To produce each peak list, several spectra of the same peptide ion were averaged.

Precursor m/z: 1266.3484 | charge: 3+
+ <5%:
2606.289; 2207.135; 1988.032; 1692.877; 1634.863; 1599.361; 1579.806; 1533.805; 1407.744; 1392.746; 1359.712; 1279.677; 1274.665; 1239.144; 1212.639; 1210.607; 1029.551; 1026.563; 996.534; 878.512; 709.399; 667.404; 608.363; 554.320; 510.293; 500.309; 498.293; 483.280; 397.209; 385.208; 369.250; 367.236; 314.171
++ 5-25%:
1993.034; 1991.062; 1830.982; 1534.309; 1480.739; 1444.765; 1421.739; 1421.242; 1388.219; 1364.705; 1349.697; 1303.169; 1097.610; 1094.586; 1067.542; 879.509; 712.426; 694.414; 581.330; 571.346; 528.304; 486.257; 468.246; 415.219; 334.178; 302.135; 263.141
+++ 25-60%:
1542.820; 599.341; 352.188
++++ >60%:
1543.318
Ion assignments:
mz,ion
709.399,y(7)
879.509,y(9)
1097.610,y(11)
1212.639,y(12)
1349.697,y(13)
1480.739,y(14)
1579.806,y(15)
1692.877,y(16)
1991.062,y(19)
2207.135,y(21)
2606.289,y(26)
1543.318,y(31)^2
415.219,b(4)
528.304,b(5)
599.341,b(6)
712.426,b(7)
1534.309,y(31)-H2O^2
397.209,b(4)-H2O
510.293,b(5)-H2O
581.330,b(6)-H2O
694.414,b(7)-H2O
500.309,a(5)
571.346,a(6)
302.135,internal-TEA
314.171,internal-EAL
367.236,internal-PVIG
369.250,internal-ALAI
385.208,internal-EALA
ID: ITEALAIPVIGIGAGN(+0.98)VTDGQILVMHDAFGITGGHIPK
ID confidence: 0.90
Other candidates: none found
Mods: deamidation on N16
Elemental formula: C171H278N44O51S
Calculated mass: 3796.0233 Da
Explained intensity: 49%
Backbone bonds with an ion: 15 of 37
Organism: Escherichia coli

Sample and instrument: Origin (species): Escherichia coli. MS2 fragmentation method: HCD.